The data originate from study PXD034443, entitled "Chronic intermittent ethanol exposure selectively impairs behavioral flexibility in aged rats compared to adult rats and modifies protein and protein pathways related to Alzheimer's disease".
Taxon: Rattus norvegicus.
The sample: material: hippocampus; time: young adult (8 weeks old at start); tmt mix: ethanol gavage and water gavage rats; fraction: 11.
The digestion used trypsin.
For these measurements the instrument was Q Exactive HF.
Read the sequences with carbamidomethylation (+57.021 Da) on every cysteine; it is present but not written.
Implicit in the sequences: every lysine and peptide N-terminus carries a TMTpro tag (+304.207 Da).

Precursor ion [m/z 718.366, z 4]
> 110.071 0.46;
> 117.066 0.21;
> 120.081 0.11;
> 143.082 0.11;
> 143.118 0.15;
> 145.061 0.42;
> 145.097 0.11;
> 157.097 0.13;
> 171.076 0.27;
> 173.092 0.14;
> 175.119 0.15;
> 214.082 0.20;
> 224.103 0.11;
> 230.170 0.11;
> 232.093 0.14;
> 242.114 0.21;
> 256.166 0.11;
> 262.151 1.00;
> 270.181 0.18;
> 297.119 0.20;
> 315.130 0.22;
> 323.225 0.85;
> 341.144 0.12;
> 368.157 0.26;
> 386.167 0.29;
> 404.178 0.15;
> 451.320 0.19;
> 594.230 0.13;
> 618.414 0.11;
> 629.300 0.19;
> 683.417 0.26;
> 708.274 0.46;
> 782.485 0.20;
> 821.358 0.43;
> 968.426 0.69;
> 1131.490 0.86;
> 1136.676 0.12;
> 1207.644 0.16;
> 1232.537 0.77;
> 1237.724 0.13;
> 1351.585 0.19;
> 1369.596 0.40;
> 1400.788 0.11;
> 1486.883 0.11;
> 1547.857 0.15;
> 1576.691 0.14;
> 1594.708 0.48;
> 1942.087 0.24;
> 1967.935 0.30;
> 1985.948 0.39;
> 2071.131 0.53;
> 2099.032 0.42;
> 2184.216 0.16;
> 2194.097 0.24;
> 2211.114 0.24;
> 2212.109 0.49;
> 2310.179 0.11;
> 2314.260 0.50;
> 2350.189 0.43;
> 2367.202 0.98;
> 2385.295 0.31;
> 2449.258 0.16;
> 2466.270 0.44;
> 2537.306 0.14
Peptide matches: {"SGSTAVGVLISPQHTYFINCGDSR": 0.90}
PTMs: only the fixed ones | Explained intensity: 35% | Cleavages seen: 10 of 23 | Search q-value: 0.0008 | From protein: Protein phosphatase 1A (Ppm1a, P20650) | Protein positions: 125-148 | Residues the ladder does not order: S1-S11, P12-Q13, C20-D22
Fragment assignments: 110.071 imm. H, 120.081 imm. F, 175.119 y1, 256.166 internal-VGV, 262.151 y2, 270.181 internal-GVL, 594.230 y5, 708.274 y6, 821.358 y7, 968.426 y8, 1131.490 y9, 1232.537 y10, 1351.585 y11-H2O, 1369.596 y11, 1576.691 y13-H2O, 1594.708 y13